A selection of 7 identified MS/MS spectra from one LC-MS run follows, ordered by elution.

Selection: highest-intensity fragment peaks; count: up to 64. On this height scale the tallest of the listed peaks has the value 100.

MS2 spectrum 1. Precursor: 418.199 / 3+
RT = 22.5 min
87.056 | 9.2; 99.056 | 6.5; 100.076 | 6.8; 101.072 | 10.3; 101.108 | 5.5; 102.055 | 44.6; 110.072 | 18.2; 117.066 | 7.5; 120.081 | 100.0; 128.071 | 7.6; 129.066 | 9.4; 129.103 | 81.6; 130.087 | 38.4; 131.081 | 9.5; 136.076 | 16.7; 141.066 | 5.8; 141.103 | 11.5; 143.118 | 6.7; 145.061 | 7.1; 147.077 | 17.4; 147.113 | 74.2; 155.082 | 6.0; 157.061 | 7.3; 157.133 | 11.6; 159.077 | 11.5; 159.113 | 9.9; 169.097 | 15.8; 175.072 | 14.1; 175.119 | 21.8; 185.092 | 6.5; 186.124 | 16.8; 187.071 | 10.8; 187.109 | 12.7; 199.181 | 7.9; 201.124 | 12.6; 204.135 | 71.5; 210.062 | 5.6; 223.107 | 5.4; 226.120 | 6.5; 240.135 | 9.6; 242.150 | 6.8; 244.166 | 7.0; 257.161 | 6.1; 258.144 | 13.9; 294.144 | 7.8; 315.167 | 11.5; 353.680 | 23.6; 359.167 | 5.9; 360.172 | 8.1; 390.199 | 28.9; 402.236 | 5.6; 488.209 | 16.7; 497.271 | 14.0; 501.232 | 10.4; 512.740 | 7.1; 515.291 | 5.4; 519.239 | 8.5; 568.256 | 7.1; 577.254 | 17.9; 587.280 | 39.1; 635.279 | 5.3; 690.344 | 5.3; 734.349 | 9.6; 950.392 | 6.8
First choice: VERSDFEGEGK
Est. probability: 0.99
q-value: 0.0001
Marked peaks:
87.056 | 9.2 "?"; 99.056 | 6.5 "?"; 100.076 | 6.8 "?"; 101.072 | 10.3 "?"; 101.108 | 5.5 "imm(K)"; 102.055 | 44.6 "imm(E)"; 110.072 | 18.2 "?"; 117.066 | 7.5 "?"; 120.081 | 100.0 "imm(F)"; 128.071 | 7.6 "?"; 129.066 | 9.4 "?"; 129.103 | 81.6 "y1-H2O"; 130.087 | 38.4 "y1-NH3"; 131.081 | 9.5 "?"; 136.076 | 16.7 "?"; 141.066 | 5.8 "?"; 141.103 | 11.5 "?"; 143.118 | 6.7 "?"; 145.061 | 7.1 "?"; 147.077 | 17.4 "?"; 147.113 | 74.2 "y1"; 155.082 | 6.0 "?"; 157.061 | 7.3 "?"; 157.133 | 11.6 "?"; 159.077 | 11.5 "internal EG-CO"; 159.113 | 9.9 "?"; 169.097 | 15.8 "?"; 175.072 | 14.1 "?"; 175.119 | 21.8 "?"; 185.092 | 6.5 "?"; 186.124 | 16.8 "y2-H2O"; 187.071 | 10.8 "internal EG"; 187.109 | 12.7 "y2-NH3"; 199.181 | 7.9 "?"; 201.124 | 12.6 "a2"; 204.135 | 71.5 "y2"; 210.062 | 5.6 "?"; 223.107 | 5.4 "?"; 226.120 | 6.5 "?"; 240.135 | 9.6 "?"; 242.150 | 6.8 "?"; 244.166 | 7.0 "?"; 257.161 | 6.1 "?"; 258.144 | 13.9 "?"; 294.144 | 7.8 "b5++"; 315.167 | 11.5 "y3-H2O"; 353.680 | 23.6 "?"; 359.167 | 5.9 "b6-NH3++"; 360.172 | 8.1 "?"; 390.199 | 28.9 "y4"; 402.236 | 5.6 "?"; 488.209 | 16.7 "internal ERSD"; 497.271 | 14.0 "?"; 501.232 | 10.4 "y5-H2O"; 512.740 | 7.1 "y9++"; 515.291 | 5.4 "?"; 519.239 | 8.5 "y5"; 568.256 | 7.1 "y10-H2O++"; 577.254 | 17.9 "?"; 587.280 | 39.1 "b5"; 635.279 | 5.3 "?"; 690.344 | 5.3 "?"; 734.349 | 9.6 "b6"; 950.392 | 6.8 "?"

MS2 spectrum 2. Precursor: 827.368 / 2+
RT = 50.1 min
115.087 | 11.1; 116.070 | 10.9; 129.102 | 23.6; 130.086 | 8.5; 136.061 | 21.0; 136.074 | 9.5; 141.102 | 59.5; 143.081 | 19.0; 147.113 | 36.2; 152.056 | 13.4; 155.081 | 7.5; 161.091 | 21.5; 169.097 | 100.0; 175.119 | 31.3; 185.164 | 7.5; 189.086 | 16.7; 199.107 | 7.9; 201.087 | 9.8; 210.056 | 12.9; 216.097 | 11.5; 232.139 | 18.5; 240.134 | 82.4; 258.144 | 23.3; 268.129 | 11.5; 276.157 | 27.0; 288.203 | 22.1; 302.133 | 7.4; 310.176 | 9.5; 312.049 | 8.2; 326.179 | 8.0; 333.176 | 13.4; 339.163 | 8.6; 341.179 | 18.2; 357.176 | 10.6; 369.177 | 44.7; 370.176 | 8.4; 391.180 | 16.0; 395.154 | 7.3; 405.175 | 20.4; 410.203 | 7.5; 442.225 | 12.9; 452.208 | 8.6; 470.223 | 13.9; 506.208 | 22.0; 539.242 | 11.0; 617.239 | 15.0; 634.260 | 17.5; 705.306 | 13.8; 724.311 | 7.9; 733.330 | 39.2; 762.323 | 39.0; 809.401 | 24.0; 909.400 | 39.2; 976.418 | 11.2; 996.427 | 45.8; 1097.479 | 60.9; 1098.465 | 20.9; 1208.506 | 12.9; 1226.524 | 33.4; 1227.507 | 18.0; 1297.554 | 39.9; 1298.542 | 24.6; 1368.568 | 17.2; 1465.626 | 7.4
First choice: STPAAETSFGAQDDEK
Est. probability: 0.99
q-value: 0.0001
Marked peaks:
115.087 | 11.1 "internal AA-CO"; 116.070 | 10.9 "?"; 129.102 | 23.6 "y1-H2O"; 130.086 | 8.5 "y1-NH3"; 136.061 | 21.0 "?"; 136.074 | 9.5 "?"; 141.102 | 59.5 "internal PA-CO"; 143.081 | 19.0 "internal AA"; 147.113 | 36.2 "y1"; 152.056 | 13.4 "?"; 155.081 | 7.5 "?"; 161.091 | 21.5 "a2"; 169.097 | 100.0 "internal PA"; 175.119 | 31.3 "?"; 185.164 | 7.5 "?"; 189.086 | 16.7 "b2"; 199.107 | 7.9 "internal TP"; 201.087 | 9.8 "internal AE"; 210.056 | 12.9 "?"; 216.097 | 11.5 "?"; 232.139 | 18.5 "?"; 240.134 | 82.4 "internal PAA"; 258.144 | 23.3 "a3"; 268.129 | 11.5 "b3-H2O"; 276.157 | 27.0 "y2"; 288.203 | 22.1 "?"; 302.133 | 7.4 "internal AET"; 310.176 | 9.5 "?"; 312.049 | 8.2 "?"; 326.179 | 8.0 "?"; 333.176 | 13.4 "?"; 339.163 | 8.6 "b4-H2O"; 341.179 | 18.2 "internal TPAA"; 357.176 | 10.6 "b4"; 369.177 | 44.7 "internal PAAE"; 370.176 | 8.4 "?"; 391.180 | 16.0 "y3"; 395.154 | 7.3 "?"; 405.175 | 20.4 "?"; 410.203 | 7.5 "b5-H2O"; 442.225 | 12.9 "?"; 452.208 | 8.6 "?"; 470.223 | 13.9 "internal PAAET"; 506.208 | 22.0 "y4"; 539.242 | 11.0 "b6-H2O"; 617.239 | 15.0 "y5-NH3"; 634.260 | 17.5 "y5"; 705.306 | 13.8 "y6"; 724.311 | 7.9 "y14-H2O++"; 733.330 | 39.2 "y14++"; 762.323 | 39.0 "y7"; 809.401 | 24.0 "?"; 909.400 | 39.2 "y8"; 976.418 | 11.2 "?"; 996.427 | 45.8 "y9"; 1097.479 | 60.9 "y10"; 1098.465 | 20.9 "?"; 1208.506 | 12.9 "y11-H2O"; 1226.524 | 33.4 "y11"; 1227.507 | 18.0 "?"; 1297.554 | 39.9 "y12"; 1298.542 | 24.6 "?"; 1368.568 | 17.2 "y13"; 1465.626 | 7.4 "y14"

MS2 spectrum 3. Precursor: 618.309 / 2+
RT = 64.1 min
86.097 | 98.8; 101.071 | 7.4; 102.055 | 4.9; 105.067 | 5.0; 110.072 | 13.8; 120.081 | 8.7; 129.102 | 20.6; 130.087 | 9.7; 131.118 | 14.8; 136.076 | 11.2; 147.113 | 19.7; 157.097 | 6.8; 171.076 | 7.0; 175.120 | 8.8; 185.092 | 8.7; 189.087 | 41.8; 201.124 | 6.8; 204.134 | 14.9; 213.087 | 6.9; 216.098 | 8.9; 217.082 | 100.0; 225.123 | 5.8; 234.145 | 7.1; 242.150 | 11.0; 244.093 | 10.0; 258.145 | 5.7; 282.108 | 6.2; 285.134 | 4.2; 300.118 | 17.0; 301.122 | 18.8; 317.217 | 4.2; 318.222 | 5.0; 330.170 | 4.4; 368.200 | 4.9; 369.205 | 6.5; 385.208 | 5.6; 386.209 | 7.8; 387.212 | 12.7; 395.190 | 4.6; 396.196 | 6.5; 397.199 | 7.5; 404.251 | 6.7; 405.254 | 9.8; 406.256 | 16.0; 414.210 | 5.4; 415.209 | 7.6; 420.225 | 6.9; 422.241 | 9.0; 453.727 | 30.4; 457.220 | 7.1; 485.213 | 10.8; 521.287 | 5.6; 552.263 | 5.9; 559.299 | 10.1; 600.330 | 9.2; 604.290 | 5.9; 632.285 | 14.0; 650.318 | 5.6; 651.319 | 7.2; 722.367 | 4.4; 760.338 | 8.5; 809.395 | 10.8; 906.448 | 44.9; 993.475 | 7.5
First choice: SEIPSYHFQK
Est. probability: 0.99
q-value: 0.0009
Marked peaks:
86.097 | 98.8 "imm(L/I)"; 101.071 | 7.4 "imm(Q)"; 102.055 | 4.9 "imm(E)"; 105.067 | 5.0 "?"; 110.072 | 13.8 "imm(H)"; 120.081 | 8.7 "imm(F)"; 129.102 | 20.6 "y1-H2O"; 130.087 | 9.7 "y1-NH3"; 131.118 | 14.8 "?"; 136.076 | 11.2 "imm(Y)"; 147.113 | 19.7 "y1"; 157.097 | 6.8 "internal PS-CO"; 171.076 | 7.0 "?"; 175.120 | 8.8 "?"; 185.092 | 8.7 "internal PS"; 189.087 | 41.8 "a2"; 201.124 | 6.8 "?"; 204.134 | 14.9 "?"; 213.087 | 6.9 "?"; 216.098 | 8.9 "?"; 217.082 | 100.0 "b2"; 225.123 | 5.8 "?"; 234.145 | 7.1 "?"; 242.150 | 11.0 "?"; 244.093 | 10.0 "?"; 258.145 | 5.7 "y2-NH3"; 282.108 | 6.2 "?"; 285.134 | 4.2 "internal HF"; 300.118 | 17.0 "?"; 301.122 | 18.8 "?"; 317.217 | 4.2 "?"; 318.222 | 5.0 "?"; 330.170 | 4.4 "b3"; 368.200 | 4.9 "?"; 369.205 | 6.5 "?"; 385.208 | 5.6 "?"; 386.209 | 7.8 "?"; 387.212 | 12.7 "?"; 395.190 | 4.6 "?"; 396.196 | 6.5 "y6-H2O++"; 397.199 | 7.5 "?"; 404.251 | 6.7 "?"; 405.254 | 9.8 "?"; 406.256 | 16.0 "?"; 414.210 | 5.4 "?"; 415.209 | 7.6 "?"; 420.225 | 6.9 "?"; 422.241 | 9.0 "y3"; 453.727 | 30.4 "y7++"; 457.220 | 7.1 "?"; 485.213 | 10.8 "internal PSYH"; 521.287 | 5.6 "?"; 552.263 | 5.9 "?"; 559.299 | 10.1 "y4"; 600.330 | 9.2 "?"; 604.290 | 5.9 "?"; 632.285 | 14.0 "internal PSYHF"; 650.318 | 5.6 "?"; 651.319 | 7.2 "?"; 722.367 | 4.4 "y5"; 760.338 | 8.5 "internal PSYHFQ"; 809.395 | 10.8 "y6"; 906.448 | 44.9 "y7"; 993.475 | 7.5 "?"

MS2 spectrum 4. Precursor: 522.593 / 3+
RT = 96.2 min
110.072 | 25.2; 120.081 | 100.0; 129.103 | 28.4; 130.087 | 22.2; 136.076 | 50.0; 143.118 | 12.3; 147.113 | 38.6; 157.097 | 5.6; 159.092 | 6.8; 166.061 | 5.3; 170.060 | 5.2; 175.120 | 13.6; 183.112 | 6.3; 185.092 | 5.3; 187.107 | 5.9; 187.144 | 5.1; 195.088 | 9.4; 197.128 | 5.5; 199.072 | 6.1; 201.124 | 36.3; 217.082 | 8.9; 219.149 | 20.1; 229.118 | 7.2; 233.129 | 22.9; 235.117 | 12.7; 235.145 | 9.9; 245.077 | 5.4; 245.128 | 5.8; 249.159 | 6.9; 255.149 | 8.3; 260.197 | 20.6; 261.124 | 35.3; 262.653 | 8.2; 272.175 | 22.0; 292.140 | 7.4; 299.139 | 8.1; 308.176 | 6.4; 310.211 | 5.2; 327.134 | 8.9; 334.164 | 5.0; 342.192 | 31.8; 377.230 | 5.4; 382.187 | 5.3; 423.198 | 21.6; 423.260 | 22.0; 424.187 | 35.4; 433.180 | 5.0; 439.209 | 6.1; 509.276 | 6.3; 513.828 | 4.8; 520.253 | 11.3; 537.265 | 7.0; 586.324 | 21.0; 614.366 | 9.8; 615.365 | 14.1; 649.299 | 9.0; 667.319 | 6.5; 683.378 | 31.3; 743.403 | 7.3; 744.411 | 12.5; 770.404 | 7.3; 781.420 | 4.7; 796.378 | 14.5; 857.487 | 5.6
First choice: FPHGIDESPYYLK
Est. probability: 0.99
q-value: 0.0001
Marked peaks:
110.072 | 25.2 "imm(H)"; 120.081 | 100.0 "imm(F)"; 129.103 | 28.4 "y1-H2O"; 130.087 | 22.2 "y1-NH3"; 136.076 | 50.0 "imm(Y)"; 143.118 | 12.3 "?"; 147.113 | 38.6 "y1"; 157.097 | 5.6 "internal SP-CO"; 159.092 | 6.8 "?"; 166.061 | 5.3 "?"; 170.060 | 5.2 "?"; 175.120 | 13.6 "?"; 183.112 | 6.3 "?"; 185.092 | 5.3 "internal SP"; 187.107 | 5.9 "?"; 187.144 | 5.1 "?"; 195.088 | 9.4 "internal HG"; 197.128 | 5.5 "?"; 199.072 | 6.1 "internal ES-H2O"; 201.124 | 36.3 "internal ID-CO"; 217.082 | 8.9 "internal ES"; 219.149 | 20.1 "?"; 229.118 | 7.2 "internal ID"; 233.129 | 22.9 "internal PY-CO"; 235.117 | 12.7 "internal PH"; 235.145 | 9.9 "?"; 245.077 | 5.4 "internal DE"; 245.128 | 5.8 "b2"; 249.159 | 6.9 "?"; 255.149 | 8.3 "?"; 260.197 | 20.6 "y2"; 261.124 | 35.3 "internal PY"; 262.653 | 8.2 "?"; 272.175 | 22.0 "?"; 292.140 | 7.4 "internal PHG"; 299.139 | 8.1 "internal YY-CO"; 308.176 | 6.4 "?"; 310.211 | 5.2 "?"; 327.134 | 8.9 "internal YY"; 334.164 | 5.0 "b6++"; 342.192 | 31.8 "y5++"; 377.230 | 5.4 "?"; 382.187 | 5.3 "b3"; 423.198 | 21.6 "internal HGID"; 423.260 | 22.0 "y3"; 424.187 | 35.4 "internal PYY"; 433.180 | 5.0 "?"; 439.209 | 6.1 "b4"; 509.276 | 6.3 "?"; 513.828 | 4.8 "?"; 520.253 | 11.3 "internal PHGID"; 537.265 | 7.0 "?"; 586.324 | 21.0 "y4"; 614.366 | 9.8 "?"; 615.365 | 14.1 "?"; 649.299 | 9.0 "?"; 667.319 | 6.5 "b6"; 683.378 | 31.3 "y5"; 743.403 | 7.3 "?"; 744.411 | 12.5 "?"; 770.404 | 7.3 "y6"; 781.420 | 4.7 "?"; 796.378 | 14.5 "?"; 857.487 | 5.6 "?"

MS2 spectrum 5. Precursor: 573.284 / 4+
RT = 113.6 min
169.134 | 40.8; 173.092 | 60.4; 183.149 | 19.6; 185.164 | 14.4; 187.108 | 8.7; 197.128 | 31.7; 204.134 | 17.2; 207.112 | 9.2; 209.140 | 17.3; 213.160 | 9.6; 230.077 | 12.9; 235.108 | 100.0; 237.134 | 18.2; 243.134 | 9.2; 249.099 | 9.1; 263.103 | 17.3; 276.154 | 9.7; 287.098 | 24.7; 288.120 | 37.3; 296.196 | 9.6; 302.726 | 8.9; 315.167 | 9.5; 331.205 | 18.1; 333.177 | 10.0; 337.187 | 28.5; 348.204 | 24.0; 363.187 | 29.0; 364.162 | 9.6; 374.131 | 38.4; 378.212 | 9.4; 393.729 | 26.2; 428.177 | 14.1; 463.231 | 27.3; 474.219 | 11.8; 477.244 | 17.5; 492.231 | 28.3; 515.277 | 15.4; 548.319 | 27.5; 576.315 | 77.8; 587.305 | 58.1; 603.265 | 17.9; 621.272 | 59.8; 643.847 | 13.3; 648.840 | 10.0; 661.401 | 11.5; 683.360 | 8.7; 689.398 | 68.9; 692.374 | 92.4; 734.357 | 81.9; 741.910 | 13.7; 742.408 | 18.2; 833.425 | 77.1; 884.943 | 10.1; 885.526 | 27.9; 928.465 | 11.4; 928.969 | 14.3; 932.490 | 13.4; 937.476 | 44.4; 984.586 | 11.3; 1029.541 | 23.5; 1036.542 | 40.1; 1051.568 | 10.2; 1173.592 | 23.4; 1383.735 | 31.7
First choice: TADFSGNDVPLHVSVRFDEGK
Est. probability: 0.99
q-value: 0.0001
Marked peaks:
169.134 | 40.8 "?"; 173.092 | 60.4 "b2"; 183.149 | 19.6 "?"; 185.164 | 14.4 "?"; 187.108 | 8.7 "y2-NH3"; 197.128 | 31.7 "?"; 204.134 | 17.2 "y2"; 207.112 | 9.2 "?"; 209.140 | 17.3 "?"; 213.160 | 9.6 "?"; 230.077 | 12.9 "?"; 235.108 | 100.0 "?"; 237.134 | 18.2 "?"; 243.134 | 9.2 "?"; 249.099 | 9.1 "?"; 263.103 | 17.3 "?"; 276.154 | 9.7 "?"; 287.098 | 24.7 "internal GND"; 288.120 | 37.3 "b3"; 296.196 | 9.6 "?"; 302.726 | 8.9 "?"; 315.167 | 9.5 "y3-H2O"; 331.205 | 18.1 "?"; 333.177 | 10.0 "y3"; 337.187 | 28.5 "?"; 348.204 | 24.0 "internal PLH"; 363.187 | 29.0 "?"; 364.162 | 9.6 "?"; 374.131 | 38.4 "internal SGND"; 378.212 | 9.4 "?"; 393.729 | 26.2 "?"; 428.177 | 14.1 "?"; 463.231 | 27.3 "?"; 474.219 | 11.8 "?"; 477.244 | 17.5 "?"; 492.231 | 28.3 "?"; 515.277 | 15.4 "?"; 548.319 | 27.5 "?"; 576.315 | 77.8 "?"; 587.305 | 58.1 "y10++"; 603.265 | 17.9 "?"; 621.272 | 59.8 "?"; 643.847 | 13.3 "y11++"; 648.840 | 10.0 "?"; 661.401 | 11.5 "?"; 683.360 | 8.7 "y12-H2O++"; 689.398 | 68.9 "?"; 692.374 | 92.4 "y12++"; 734.357 | 81.9 "y6-NH3"; 741.910 | 13.7 "y13++"; 742.408 | 18.2 "y13++ iso1"; 833.425 | 77.1 "y7-NH3"; 884.943 | 10.1 "y16++"; 885.526 | 27.9 "?"; 928.465 | 11.4 "y17++"; 928.969 | 14.3 "y17++ iso1"; 932.490 | 13.4 "?"; 937.476 | 44.4 "y8"; 984.586 | 11.3 "?"; 1029.541 | 23.5 "?"; 1036.542 | 40.1 "y9"; 1051.568 | 10.2 "?"; 1173.592 | 23.4 "y10"; 1383.735 | 31.7 "y12"
Probably mixed in: LPEHVIPVVIEESEK (3+, m/z 573.32): y2 at 276.154, y3 at 363.187, b4 at 477.244, y4 at 492.231, b5 at 576.315, y5 at 621.272, b6 at 689.398, b8 at 885.526, y8 at 932.490, b9 at 984.586, y9 at 1029.541

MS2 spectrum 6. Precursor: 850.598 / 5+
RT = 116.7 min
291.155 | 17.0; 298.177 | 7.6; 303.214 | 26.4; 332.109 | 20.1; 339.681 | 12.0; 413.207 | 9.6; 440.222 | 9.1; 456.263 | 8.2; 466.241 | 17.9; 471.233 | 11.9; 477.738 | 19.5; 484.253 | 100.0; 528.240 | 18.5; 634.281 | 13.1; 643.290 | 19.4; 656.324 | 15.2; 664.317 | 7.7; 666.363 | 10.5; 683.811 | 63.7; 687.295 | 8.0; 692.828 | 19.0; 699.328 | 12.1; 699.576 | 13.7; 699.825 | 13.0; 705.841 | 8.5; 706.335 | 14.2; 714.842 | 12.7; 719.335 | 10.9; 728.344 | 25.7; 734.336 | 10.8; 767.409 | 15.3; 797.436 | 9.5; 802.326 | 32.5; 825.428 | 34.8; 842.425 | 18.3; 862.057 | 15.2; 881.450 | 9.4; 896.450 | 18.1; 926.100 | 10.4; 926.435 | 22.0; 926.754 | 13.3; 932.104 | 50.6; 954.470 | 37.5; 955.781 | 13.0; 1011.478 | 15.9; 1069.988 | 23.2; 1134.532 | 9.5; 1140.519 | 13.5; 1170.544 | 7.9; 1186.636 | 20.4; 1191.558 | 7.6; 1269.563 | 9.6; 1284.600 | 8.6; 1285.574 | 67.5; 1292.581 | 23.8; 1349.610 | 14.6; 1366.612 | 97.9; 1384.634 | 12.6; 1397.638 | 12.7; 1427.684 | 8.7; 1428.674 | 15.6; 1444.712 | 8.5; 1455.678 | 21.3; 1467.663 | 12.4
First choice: REPTPPFETDDVAPLSDDKPQFGNQTPEEDETTFDRK
Est. probability: 0.99
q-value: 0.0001
Marked peaks:
291.155 | 17.0 "b5++"; 298.177 | 7.6 "internal PLS"; 303.214 | 26.4 "y2"; 332.109 | 20.1 "internal TDD"; 339.681 | 12.0 "b6++"; 413.207 | 9.6 "internal PLSD"; 440.222 | 9.1 "?"; 456.263 | 8.2 "?"; 466.241 | 17.9 "b4-H2O"; 471.233 | 11.9 "?"; 477.738 | 19.5 "b8++"; 484.253 | 100.0 "b4"; 528.240 | 18.5 "?"; 634.281 | 13.1 "b11-H2O++"; 643.290 | 19.4 "b11++"; 656.324 | 15.2 "internal PLSDDK"; 664.317 | 7.7 "?"; 666.363 | 10.5 "y5"; 683.811 | 63.7 "y11++"; 687.295 | 8.0 "?"; 692.828 | 19.0 "b12++"; 699.328 | 12.1 "?"; 699.576 | 13.7 "?"; 699.825 | 13.0 "?"; 705.841 | 8.5 "?"; 706.335 | 14.2 "?"; 714.842 | 12.7 "?"; 719.335 | 10.9 "b13-H2O++"; 728.344 | 25.7 "b13++"; 734.336 | 10.8 "y12++"; 767.409 | 15.3 "y6"; 797.436 | 9.5 "a7"; 802.326 | 32.5 "?"; 825.428 | 34.8 "b7"; 842.425 | 18.3 "?"; 862.057 | 15.2 "y22+++"; 881.450 | 9.4 "?"; 896.450 | 18.1 "y7"; 926.100 | 10.4 "?"; 926.435 | 22.0 "?"; 926.754 | 13.3 "?"; 932.104 | 50.6 "y24+++"; 954.470 | 37.5 "b8"; 955.781 | 13.0 "y25+++"; 1011.478 | 15.9 "y8"; 1069.988 | 23.2 "y18++"; 1134.532 | 9.5 "?"; 1140.519 | 13.5 "y9"; 1170.544 | 7.9 "b10"; 1186.636 | 20.4 "?"; 1191.558 | 7.6 "y20++"; 1269.563 | 9.6 "y10"; 1284.600 | 8.6 "?"; 1285.574 | 67.5 "b11"; 1292.581 | 23.8 "y22++"; 1349.610 | 14.6 "?"; 1366.612 | 97.9 "y11"; 1384.634 | 12.6 "b12"; 1397.638 | 12.7 "y24++"; 1427.684 | 8.7 "a13"; 1428.674 | 15.6 "?"; 1444.712 | 8.5 "?"; 1455.678 | 21.3 "b13"; 1467.663 | 12.4 "y12"

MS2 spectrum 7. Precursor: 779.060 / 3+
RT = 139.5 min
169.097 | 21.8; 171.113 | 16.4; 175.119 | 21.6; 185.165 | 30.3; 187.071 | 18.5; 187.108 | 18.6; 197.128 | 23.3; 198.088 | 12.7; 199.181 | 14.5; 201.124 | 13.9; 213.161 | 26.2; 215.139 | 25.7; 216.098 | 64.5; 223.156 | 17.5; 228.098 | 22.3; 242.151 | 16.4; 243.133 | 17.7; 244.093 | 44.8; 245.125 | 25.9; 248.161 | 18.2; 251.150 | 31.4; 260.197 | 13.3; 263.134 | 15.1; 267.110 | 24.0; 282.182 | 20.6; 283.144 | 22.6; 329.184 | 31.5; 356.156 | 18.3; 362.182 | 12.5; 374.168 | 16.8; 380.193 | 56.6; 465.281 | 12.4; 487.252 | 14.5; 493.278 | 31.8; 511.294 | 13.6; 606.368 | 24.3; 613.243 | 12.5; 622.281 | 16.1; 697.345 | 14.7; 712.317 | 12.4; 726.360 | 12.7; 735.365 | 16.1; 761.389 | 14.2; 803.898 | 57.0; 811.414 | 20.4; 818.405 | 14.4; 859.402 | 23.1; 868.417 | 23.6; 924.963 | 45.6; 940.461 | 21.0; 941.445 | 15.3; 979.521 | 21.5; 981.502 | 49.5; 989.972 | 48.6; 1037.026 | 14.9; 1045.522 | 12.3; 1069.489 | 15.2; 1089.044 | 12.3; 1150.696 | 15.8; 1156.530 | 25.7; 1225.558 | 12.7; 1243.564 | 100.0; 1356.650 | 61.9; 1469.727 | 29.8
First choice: ASSQLLEHLISSEEFREMTK
Est. probability: 0.99
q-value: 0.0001
Marked peaks:
169.097 | 21.8 "?"; 171.113 | 16.4 "?"; 175.119 | 21.6 "?"; 185.165 | 30.3 "?"; 187.071 | 18.5 "?"; 187.108 | 18.6 "?"; 197.128 | 23.3 "?"; 198.088 | 12.7 "internal SQ-H2O"; 199.181 | 14.5 "?"; 201.124 | 13.9 "internal IS"; 213.161 | 26.2 "?"; 215.139 | 25.7 "internal LE-CO"; 216.098 | 64.5 "internal SQ"; 223.156 | 17.5 "internal HL-CO"; 228.098 | 22.3 "b3-H2O"; 242.151 | 16.4 "internal QL"; 243.133 | 17.7 "internal LE"; 244.093 | 44.8 "?"; 245.125 | 25.9 "?"; 248.161 | 18.2 "y2"; 251.150 | 31.4 "internal HL"; 260.197 | 13.3 "?"; 263.134 | 15.1 "?"; 267.110 | 24.0 "internal EH"; 282.182 | 20.6 "?"; 283.144 | 22.6 "?"; 329.184 | 31.5 "internal SQL"; 356.156 | 18.3 "b4-H2O"; 362.182 | 12.5 "internal LEH-H2O"; 374.168 | 16.8 "b4"; 380.193 | 56.6 "internal LEH"; 465.281 | 12.4 "?"; 487.252 | 14.5 "b5"; 493.278 | 31.8 "internal LLEH"; 511.294 | 13.6 "?"; 606.368 | 24.3 "?"; 613.243 | 12.5 "?"; 622.281 | 16.1 "y10++"; 697.345 | 14.7 "?"; 712.317 | 12.4 "?"; 726.360 | 12.7 "y12-H2O++"; 735.365 | 16.1 "y12++"; 761.389 | 14.2 "?"; 803.898 | 57.0 "y13++"; 811.414 | 20.4 "y6"; 818.405 | 14.4 "?"; 859.402 | 23.1 "y14-H2O++"; 868.417 | 23.6 "y14++"; 924.963 | 45.6 "y15++"; 940.461 | 21.0 "y7"; 941.445 | 15.3 "?"; 979.521 | 21.5 "b9"; 981.502 | 49.5 "y16++"; 989.972 | 48.6 "?"; 1037.026 | 14.9 "y17-NH3++"; 1045.522 | 12.3 "y17++"; 1069.489 | 15.2 "y8"; 1089.044 | 12.3 "y18++"; 1150.696 | 15.8 "?"; 1156.530 | 25.7 "y9"; 1225.558 | 12.7 "y10-H2O"; 1243.564 | 100.0 "y10"; 1356.650 | 61.9 "y11"; 1469.727 | 29.8 "y12"

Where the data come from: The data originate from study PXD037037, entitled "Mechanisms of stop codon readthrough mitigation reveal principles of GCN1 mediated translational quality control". Species listed for the study: Caenorhabditis elegans and Homo sapiens. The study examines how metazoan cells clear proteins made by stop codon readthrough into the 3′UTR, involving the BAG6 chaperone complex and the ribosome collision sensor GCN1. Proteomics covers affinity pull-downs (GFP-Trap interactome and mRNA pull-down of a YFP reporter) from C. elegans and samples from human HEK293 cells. Enzymatic digestion was performed using trypsin. Instrument used: Q Exactive HF. Fragmentation used: HCD.